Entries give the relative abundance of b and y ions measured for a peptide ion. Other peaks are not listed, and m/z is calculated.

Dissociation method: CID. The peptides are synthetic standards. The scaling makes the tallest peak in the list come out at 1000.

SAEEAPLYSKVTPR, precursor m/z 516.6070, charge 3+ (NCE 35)
1) 159.076; 40 b2
2) 288.119; 30 b3
3) 344.211; 20 y6++
4) 417.162; 40 b4
5) 425.743; 20 y7++
6) 472.288; 10 y4
7) 482.285; 20 y8++
8) 488.199; 60 b5
9) 530.811; 160 y9++
10) 566.330; 150 y10++
11) 630.851; 220 y11++
12) 687.415; 10 y6
13) 695.372; 1000 y12++
14) 730.891; 20 y13++

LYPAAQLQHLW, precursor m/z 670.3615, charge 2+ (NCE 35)
1) 277.155; 30 b2
2) 374.207; 10 b3
3) 455.240; 40 y3
4) 511.775; 20 b9++
5) 516.282; 10 b5
6) 532.288; 1000 y9++
7) 568.317; 40 b10++
8) 583.299; 20 y4
9) 613.819; 20 y10++
10) 644.340; 10 b6
11) 696.383; 20 y5
12) 757.424; 20 b7
13) 824.441; 20 y6
14) 885.483; 30 b8
15) 895.478; 30 y7
16) 1063.568; 130 y9
17) 1135.626; 20 b10

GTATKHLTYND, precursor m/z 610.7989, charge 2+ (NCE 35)
1) 230.114; 60 b3
2) 248.088; 330 y2
3) 331.161; 90 b4
4) 355.203; 510 b7++
5) 405.727; 50 b8++
6) 411.151; 260 y3
7) 445.722; 60 y7++
8) 459.256; 50 b5
9) 487.259; 280 b9++
10) 496.246; 290 y8++
11) 512.199; 330 y4
12) 531.764; 520 y9++
13) 544.280; 1000 b10++
14) 582.288; 120 y10++
15) 596.315; 100 b6
16) 625.283; 90 y5
17) 709.399; 700 b7
18) 762.342; 280 y6
19) 810.447; 540 b8
20) 890.437; 190 y7
21) 973.510; 480 b9
22) 991.484; 120 y8
23) 1062.521; 80 y9

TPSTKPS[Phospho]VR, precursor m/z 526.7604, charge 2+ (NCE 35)
1) 175.119; 120 y1
2) 199.108; 70 b2
3) 258.145; 30 b5++
4) 274.187; 660 y2
5) 286.140; 20 b3
6) 306.671; 50 b6++
7) 384.194; 40 y6++
8) 387.187; 100 b4
9) 390.170; 60 b7++
10) 427.710; 1000 y7++
11) 441.186; 150 y3
12) 476.237; 400 y8++
13) 515.282; 870 b5
14) 538.238; 240 y4
15) 612.335; 30 b6
16) 666.333; 150 y5
17) 767.381; 110 y6
18) 779.333; 80 b7
19) 854.413; 250 y7
20) 878.402; 60 b8

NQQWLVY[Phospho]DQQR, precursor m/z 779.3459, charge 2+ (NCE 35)
1) 243.109; 80 b2
2) 303.178; 50 y2
3) 371.167; 150 b3
4) 431.236; 130 y3
5) 444.684; 10 y6++
6) 501.226; 20 y7++
7) 546.263; 220 y4
8) 557.247; 330 b4
9) 594.266; 30 y8++
10) 658.295; 180 y9++
11) 670.331; 310 b5
12) 722.324; 110 y10++
13) 769.399; 540 b6
14) 789.293; 1000 y5
15) 888.361; 830 y6
16) 1001.445; 830 y7
17) 1012.429; 140 b7
18) 1127.456; 60 b8
19) 1187.525; 490 y8
20) 1255.514; 40 b9
21) 1315.583; 50 y9
22) 1383.573; 90 b10

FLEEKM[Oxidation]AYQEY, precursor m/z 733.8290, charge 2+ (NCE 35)
1) 261.160; 80 b2
2) 311.124; 90 y2
3) 390.202; 50 b3
4) 439.182; 130 y3
5) 514.742; 20 b8++
6) 519.245; 80 b4
7) 578.771; 190 b9++
8) 602.246; 150 y4
9) 603.753; 90 y9++
10) 643.292; 1000 b10++
11) 647.340; 60 b5
12) 660.295; 20 y10++
13) 673.283; 40 y5
14) 794.375; 60 b6
15) 820.318; 40 y6
16) 865.412; 270 b7
17) 948.413; 100 y7
18) 1028.476; 520 b8
19) 1077.456; 110 y8
20) 1156.534; 440 b9
21) 1206.498; 150 y9
22) 1285.577; 30 b10

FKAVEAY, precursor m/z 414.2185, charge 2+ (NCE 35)
1) 182.081; 640 y1
2) 253.118; 280 y2
3) 276.171; 250 b2
4) 323.682; 90 b6++
5) 347.208; 20 b3
6) 382.161; 260 y3
7) 446.276; 290 b4
8) 481.229; 10 y4
9) 552.266; 210 y5
10) 575.319; 290 b5
11) 646.356; 1000 b6
12) 680.361; 40 y6

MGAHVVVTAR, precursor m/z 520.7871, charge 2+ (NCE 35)
1) 175.119; 40 y1
2) 189.069; 10 b2
3) 246.156; 30 y2
4) 260.106; 20 b3
5) 347.204; 110 y3
6) 391.238; 710 y7++
7) 397.165; 260 b4
8) 398.213; 40 b8++
9) 426.756; 170 y8++
10) 433.731; 40 b9++
11) 446.272; 270 y4
12) 455.267; 180 y9++
13) 496.234; 490 b5
14) 545.341; 1000 y5
15) 595.302; 160 b6
16) 644.409; 680 y6
17) 694.370; 90 b7
18) 781.468; 120 y7
19) 795.418; 20 b8
20) 852.505; 20 y8
21) 866.455; 30 b9
22) 909.526; 60 y9

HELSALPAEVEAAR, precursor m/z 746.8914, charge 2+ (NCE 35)
1) 267.109; 110 b2
2) 317.193; 20 y3
3) 380.193; 50 b3
4) 421.722; 10 y8++
5) 446.236; 20 y4
6) 467.225; 30 b4
7) 513.783; 20 y10++
8) 538.262; 110 b5
9) 545.304; 80 y5
10) 624.317; 30 b12++
11) 651.346; 450 b6
12) 659.836; 30 b13++
13) 674.347; 40 y6
14) 842.437; 1000 y8
15) 948.479; 70 b9
16) 955.521; 230 y9
17) 1026.558; 130 y10
18) 1047.547; 20 b10
19) 1113.590; 270 y11
20) 1176.589; 20 b11
21) 1226.674; 420 y12
22) 1318.664; 30 b13
23) 1355.717; 60 y13

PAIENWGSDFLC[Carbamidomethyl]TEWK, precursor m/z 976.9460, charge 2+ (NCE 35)
1) 333.192; 40 y2
2) 411.224; 160 b4
3) 462.235; 20 y3
4) 525.267; 70 b5
5) 563.282; 140 y4
6) 593.266; 50 y9++
7) 621.777; 60 y10++
8) 711.346; 240 b6
9) 714.816; 40 y11++
10) 723.313; 240 y5
11) 768.367; 100 b7
12) 836.397; 190 y6
13) 855.400; 50 b8
14) 892.901; 90 y14++
15) 928.420; 140 y15++
16) 983.466; 220 y7
17) 1098.492; 180 y8
18) 1117.495; 160 b10
19) 1185.525; 380 y9
20) 1230.579; 130 b11
21) 1242.546; 1000 y10
22) 1390.610; 60 b12
23) 1428.625; 350 y11
24) 1491.657; 30 b13
25) 1542.668; 410 y12
26) 1620.700; 110 b14
27) 1671.711; 110 y13
28) 1784.795; 60 y14
29) 1806.779; 20 b15